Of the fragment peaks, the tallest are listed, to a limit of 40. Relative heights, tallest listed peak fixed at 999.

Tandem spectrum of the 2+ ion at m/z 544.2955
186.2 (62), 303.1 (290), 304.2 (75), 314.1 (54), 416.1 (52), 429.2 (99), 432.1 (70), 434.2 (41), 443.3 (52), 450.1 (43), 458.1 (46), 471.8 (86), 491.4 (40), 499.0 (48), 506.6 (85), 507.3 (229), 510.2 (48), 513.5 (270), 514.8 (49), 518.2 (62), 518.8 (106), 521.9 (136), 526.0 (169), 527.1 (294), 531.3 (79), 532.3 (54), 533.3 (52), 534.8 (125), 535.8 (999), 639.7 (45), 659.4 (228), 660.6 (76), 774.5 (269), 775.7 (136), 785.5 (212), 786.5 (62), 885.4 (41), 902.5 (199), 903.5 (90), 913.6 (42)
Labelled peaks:
* 303.1 = y2+ +QR
* 432.1 = y3+ +E
* 531.3 = y4+ +V
* 659.4 = y5+ +K
* 774.5 = y6+ +D
* 902.5 = y7+ +Q
* 186.2 = b1+ +[+57.0215]-K
* 314.1 = b2+ +Q
* 429.2 = b3+ +D
* 785.5 = b6+ +KVE
* 913.6 = b7+ +Q
* 660.6 = y5+ isotope
* 775.7 = y6+ isotope
* 786.5 = b6+ isotope
* 903.5 = y7+ isotope
Peptide call: [+57.0215]-KQDKVEQR
Estimated confidence: favoured, 70%
Other contenders: K[+57.0215]QDKVEQR - outside chance, 20%
The doubt is over which residue is modified.
Protein: T-complex protein 1 subunit eta (Cct7, P80313); Position in protein: 145-152; Measured neutral mass: 1086.576 Da

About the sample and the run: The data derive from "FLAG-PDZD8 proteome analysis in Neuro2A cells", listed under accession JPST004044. Species: Mus musculus. Experimental condition: strain: Neuro2A; material: cells; extract: FLAG immunoprecipitate. Proteins were proteolysed with trypsin. Spectra from LTQ Orbitrap. Low-resolution MS/MS; allow 0.5 m/z on fragment masses.